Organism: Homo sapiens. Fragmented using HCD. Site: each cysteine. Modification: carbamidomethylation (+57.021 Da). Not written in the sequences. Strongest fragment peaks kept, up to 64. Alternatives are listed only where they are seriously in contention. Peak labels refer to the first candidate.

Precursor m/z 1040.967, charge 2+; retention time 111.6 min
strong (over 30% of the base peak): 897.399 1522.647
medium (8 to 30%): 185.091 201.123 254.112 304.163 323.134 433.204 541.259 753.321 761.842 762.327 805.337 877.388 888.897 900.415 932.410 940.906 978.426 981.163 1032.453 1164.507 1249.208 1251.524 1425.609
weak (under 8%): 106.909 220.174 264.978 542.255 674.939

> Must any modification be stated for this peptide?
No, none to report.

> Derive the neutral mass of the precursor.
Result 2079.919 Da; calc: (m/z − 1.00728) × 2.

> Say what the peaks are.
{"y2 +ER": 304.163, "y3 +E": 433.204, "y7": 877.388, "y8 +T": 978.426, "y9 +W": 1164.507, "y10 +S": 1251.524, "y12 +SS": 1425.609, "y13 +P": 1522.647, "y13 2+": 761.842, "y14 2+ +S": 805.337, "y16 2+ +PS": 897.399, "y17 2+ +S": 940.906, "b2 +SL": 201.123, "y13-NH3 2+": 753.321, "y16-NH3 2+": 888.897, "y17-NH3 2+": 932.410, "b6-H2O": 541.259, "prec-NH3 2+": 1032.453, "SP internal": 185.091}

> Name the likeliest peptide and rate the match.
SLSPSSPSSSWTETDVEER (99%)